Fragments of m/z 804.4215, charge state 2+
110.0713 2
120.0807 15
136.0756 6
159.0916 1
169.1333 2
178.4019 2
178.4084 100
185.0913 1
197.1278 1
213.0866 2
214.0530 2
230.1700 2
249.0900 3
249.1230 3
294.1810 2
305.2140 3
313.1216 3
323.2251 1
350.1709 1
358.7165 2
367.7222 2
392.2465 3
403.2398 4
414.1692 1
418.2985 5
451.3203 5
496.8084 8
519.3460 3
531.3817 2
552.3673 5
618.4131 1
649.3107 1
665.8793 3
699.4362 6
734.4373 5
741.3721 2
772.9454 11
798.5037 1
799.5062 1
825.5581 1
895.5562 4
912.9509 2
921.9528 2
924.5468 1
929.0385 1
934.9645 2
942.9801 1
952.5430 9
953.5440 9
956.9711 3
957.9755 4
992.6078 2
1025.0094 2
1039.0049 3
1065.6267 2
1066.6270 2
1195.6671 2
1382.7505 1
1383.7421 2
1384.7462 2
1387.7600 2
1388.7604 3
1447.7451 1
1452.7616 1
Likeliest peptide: [TMTpro]-LTSQAFIETM[Oxidation]F
How sure: 85%
Also possible: none found
Cleavages seen: 7 of 10
Protein: Xaa-Pro aminopeptidase 3 (XPNPEP3, Q9NQH7)
Organism: Homo sapiens
Neutral mass: 1606.828 Da
Order not fixed by the main ion series: S3-Q4, A5-F6, M10-F11
Assigned peaks: y_2 (313.12) | y_3 (414.17) | b_1 (418.30) | b_2 (519.35) | b_4 (734.44) | b_6 (952.54) | b_7 (1065.63) | y_2-CH4SO (249.12) | y_3-CH4SO (350.17) | a_6 (924.55) | immonium F (120.08) | cleaved tag (305.21) | b_6 isotope (953.54) | b_7 isotope (1066.63)

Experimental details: This one is from Homo sapiens. Conditions of this sample: strain: HCT116; material: cell lysate; extract: soluble fraction after 48-58 °C heat gradient; multiplexed treatments: water control, O-acetyl-ADP-ribose, ADP-ribose, nicotinamide, NAD, AMP (1 mM each). The protein sample was treated with trypsin for digestion. Spectra from Orbitrap Fusion Lumos, fragmentation method HCD.